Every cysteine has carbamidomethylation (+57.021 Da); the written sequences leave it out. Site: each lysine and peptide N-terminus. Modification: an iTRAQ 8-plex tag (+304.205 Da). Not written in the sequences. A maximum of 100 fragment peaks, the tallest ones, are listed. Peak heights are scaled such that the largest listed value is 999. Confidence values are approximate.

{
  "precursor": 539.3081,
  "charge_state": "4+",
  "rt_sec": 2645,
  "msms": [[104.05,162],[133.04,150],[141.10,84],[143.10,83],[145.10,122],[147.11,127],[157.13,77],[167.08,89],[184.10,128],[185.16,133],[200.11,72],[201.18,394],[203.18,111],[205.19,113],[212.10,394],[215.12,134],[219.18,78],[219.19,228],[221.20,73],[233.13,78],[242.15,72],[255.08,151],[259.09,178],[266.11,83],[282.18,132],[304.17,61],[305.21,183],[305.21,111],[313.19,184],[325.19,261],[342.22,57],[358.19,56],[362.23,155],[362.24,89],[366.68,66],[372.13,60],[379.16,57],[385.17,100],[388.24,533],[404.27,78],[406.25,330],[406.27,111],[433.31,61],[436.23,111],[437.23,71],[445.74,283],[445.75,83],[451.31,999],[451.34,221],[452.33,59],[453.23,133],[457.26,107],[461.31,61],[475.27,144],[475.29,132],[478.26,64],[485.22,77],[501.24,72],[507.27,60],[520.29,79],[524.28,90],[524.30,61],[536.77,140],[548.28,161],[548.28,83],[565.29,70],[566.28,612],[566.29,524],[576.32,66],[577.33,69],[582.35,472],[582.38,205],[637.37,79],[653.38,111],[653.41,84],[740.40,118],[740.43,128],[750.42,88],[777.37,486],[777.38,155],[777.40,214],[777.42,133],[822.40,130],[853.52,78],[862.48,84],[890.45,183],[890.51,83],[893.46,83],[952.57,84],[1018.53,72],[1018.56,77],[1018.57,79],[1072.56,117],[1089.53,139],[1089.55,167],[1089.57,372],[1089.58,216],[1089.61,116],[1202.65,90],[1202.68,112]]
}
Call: TCPNLQAIVLSAMK
Estimated confidence: almost certain
PTMs: only the fixed ones | Chemical formula: C80[13C]14H164N24[15N]2O26S2 | Mass error: -6.0 ppm | Explained intensity: 33% | Backbone bonds with an ion: 12 of 13 | Precursor neutral mass: 2153.203 Da
Assignments:
m/z 104.05: imm M
m/z 133.04: imm C(cam)
m/z 313.19: LQA internal
m/z 325.19: PNL internal
m/z 372.13: CPN internal
m/z 406.25: b1
m/z 433.31: y1-H2O
m/z 451.31: y1
m/z 485.22: CPNL internal
m/z 524.28: PNLQA internal
m/z 548.28: b2-H2O
m/z 566.29: b2
m/z 582.35: y2
m/z 653.41: y3
m/z 740.43: y4
m/z 777.38: b4
m/z 853.52: y5
m/z 862.48: a5
m/z 890.45: b5
m/z 952.57: y6
m/z 1018.53: b6
m/z 1072.56: b7-NH3
m/z 1089.57: b7
m/z 1202.65: b8

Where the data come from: organism=Arachis hypogaea. Proteomic identification and quantitation of peanut shells under different treatment conditions. Samples were iTRAQ-labelled, pooled into two multiplexed sets, and each set was separated into high-pH reversed-phase fractions analysed by LC-MS/MS. Experimental condition: run type: fraction series; material: shell; extract: high-pH reversed-phase peptide fraction; itraq channels: mixed treatment conditions. Proteins were cut into peptides with trypsin. Note that the instrument was TripleTOF 5600.